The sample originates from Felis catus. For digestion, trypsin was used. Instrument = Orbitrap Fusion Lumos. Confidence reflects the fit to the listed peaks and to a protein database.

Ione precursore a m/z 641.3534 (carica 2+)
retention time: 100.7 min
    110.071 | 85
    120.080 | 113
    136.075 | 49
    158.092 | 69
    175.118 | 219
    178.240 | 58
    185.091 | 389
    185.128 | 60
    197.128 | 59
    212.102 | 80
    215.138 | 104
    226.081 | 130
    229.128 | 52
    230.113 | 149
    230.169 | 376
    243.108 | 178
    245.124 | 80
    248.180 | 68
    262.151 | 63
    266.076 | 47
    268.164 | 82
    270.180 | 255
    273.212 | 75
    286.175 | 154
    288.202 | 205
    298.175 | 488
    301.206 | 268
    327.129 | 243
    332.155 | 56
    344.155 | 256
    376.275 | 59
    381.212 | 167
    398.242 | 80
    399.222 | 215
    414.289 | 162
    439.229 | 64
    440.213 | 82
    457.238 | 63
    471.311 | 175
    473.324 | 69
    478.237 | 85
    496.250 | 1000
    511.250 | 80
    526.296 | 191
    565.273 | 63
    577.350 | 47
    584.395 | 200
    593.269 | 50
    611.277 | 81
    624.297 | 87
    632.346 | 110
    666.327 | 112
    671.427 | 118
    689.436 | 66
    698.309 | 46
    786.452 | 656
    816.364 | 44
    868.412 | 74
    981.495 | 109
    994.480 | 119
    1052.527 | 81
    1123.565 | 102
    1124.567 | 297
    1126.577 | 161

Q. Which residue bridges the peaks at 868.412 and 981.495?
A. The gap comes to 113.083. The residue that fits is leucine or isoleucine (L/I), residue mass 113.084.

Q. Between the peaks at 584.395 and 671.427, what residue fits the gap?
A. A residue mass of 87.032, that of serine (S), matches the observed gap of 87.032.

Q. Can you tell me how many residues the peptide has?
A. Length: 10 residues.

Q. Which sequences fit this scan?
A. (tmt)-ALGLSN(deam)FSSR [99%]

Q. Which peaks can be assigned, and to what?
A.
mz,ion
120.080,immonium F
158.092,y1-NH3
175.118,y1
230.169,cleaved tag
245.124,y2-NH3
262.151,y2
273.212,a1
301.206,b1
332.155,y3-NH3
414.289,b2
471.311,b3
478.237,y4-H2O
496.250,y4
584.395,b4
593.269,y5-H2O
611.277,y5
632.346,p-H2O^2+
671.427,b5
698.309,y6
786.452,b6
868.412,y8
981.495,y9